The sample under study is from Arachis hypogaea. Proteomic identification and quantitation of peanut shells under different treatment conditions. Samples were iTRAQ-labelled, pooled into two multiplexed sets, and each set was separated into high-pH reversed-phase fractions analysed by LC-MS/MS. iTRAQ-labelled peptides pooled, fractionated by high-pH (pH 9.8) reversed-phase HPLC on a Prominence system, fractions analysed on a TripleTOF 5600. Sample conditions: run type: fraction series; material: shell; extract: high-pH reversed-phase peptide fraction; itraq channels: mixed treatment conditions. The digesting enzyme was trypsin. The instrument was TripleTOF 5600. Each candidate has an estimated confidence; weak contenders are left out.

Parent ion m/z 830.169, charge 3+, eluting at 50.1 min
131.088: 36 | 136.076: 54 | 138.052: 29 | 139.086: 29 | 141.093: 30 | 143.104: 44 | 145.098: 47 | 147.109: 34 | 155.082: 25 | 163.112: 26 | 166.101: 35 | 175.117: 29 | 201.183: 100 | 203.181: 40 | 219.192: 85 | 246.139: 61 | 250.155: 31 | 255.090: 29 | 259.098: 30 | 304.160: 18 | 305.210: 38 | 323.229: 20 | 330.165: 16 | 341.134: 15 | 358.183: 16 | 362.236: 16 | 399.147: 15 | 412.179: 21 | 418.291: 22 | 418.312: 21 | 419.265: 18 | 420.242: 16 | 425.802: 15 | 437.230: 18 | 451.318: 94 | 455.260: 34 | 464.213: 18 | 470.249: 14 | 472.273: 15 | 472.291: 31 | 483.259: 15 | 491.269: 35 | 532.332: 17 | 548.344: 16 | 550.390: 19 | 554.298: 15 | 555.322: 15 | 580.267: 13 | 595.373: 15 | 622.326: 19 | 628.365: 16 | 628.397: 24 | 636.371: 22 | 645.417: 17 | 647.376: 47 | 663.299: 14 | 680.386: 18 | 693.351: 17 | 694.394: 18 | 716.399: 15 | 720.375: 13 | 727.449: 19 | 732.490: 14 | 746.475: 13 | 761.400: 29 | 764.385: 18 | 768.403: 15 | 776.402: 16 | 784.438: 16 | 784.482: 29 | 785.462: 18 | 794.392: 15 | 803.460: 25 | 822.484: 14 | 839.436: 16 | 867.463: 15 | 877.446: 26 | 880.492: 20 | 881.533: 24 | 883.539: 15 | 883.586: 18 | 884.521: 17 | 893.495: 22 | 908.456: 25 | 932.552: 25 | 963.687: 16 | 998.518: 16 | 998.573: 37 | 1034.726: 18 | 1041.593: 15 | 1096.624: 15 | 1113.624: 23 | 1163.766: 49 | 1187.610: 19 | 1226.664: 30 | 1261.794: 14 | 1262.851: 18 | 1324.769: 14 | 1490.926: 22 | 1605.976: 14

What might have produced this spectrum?
[iTRAQ8plex]-LK[iTRAQ8plex]LAEVLDDVGVGVPLSR
Confidence in the match: near certain, 99%

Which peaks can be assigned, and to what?
  175.12 y1+
  472.29 y4+
  727.45 y7+
  784.48 y8+
  883.54 y9+
  998.57 y10+
  1226.66 y12+
  418.29 b1+
  425.80 b2++
  963.69 b3+
  1034.73 b4+
  1163.77 b5+
  1262.85 b6+
  1490.93 b8+
  1605.98 b9+
  881.53 b11++
  455.26 y4-NH3+
  491.27 y10-NH3++